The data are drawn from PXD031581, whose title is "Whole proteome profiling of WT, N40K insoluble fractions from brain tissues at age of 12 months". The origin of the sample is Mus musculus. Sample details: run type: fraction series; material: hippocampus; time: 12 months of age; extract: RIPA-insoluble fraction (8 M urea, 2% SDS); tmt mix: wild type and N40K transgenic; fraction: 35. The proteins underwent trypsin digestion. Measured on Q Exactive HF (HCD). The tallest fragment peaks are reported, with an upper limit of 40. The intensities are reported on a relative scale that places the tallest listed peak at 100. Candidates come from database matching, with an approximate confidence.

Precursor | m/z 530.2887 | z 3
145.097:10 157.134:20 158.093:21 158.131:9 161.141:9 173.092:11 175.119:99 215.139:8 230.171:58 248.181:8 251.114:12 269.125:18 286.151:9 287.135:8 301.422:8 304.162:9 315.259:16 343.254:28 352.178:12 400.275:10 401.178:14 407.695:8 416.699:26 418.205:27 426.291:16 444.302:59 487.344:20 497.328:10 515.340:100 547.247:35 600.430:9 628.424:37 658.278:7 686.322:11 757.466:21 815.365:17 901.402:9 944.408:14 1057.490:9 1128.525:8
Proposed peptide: [TMT6plex]-LTALEERENER
Chance of being right: 0.99
Runners-up: none
Modified residues: a TMT 6/10/11-plex tag on the N-terminus
Molecular formula: C63[13C]4H114N19[15N]O24
Precursor mass error: +1.5 ppm
Cleavages seen: 10 of 10
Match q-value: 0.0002
Protein's organism: Mus musculus
Identified fragments: 145.097 [int TA-CO], 158.093 [y_1-NH3], 173.092 [int TA], 175.119 [y_1], 230.171 [intact tag], 286.151 [y_2-H2O], 287.135 [y_2-NH3], 304.162 [y_2], 315.259 [a_1], 343.254 [b_1], 352.178 [y_5^2+], 401.178 [y_3-NH3], 407.695 [y_6-H2O^2+], 416.699 [y_6^2+], 418.205 [y_3], 426.291 [b_2-H2O], 444.302 [b_2], 487.344 [a_3], 497.328 [b_3-H2O], 515.340 [b_3], 547.247 [y_4], 600.430 [a_4], 628.424 [b_4], 686.322 [y_5-NH3], 757.466 [b_5], 815.365 [y_6-NH3], 944.408 [y_7-NH3], 1057.490 [y_8-NH3], 1128.525 [y_9-NH3]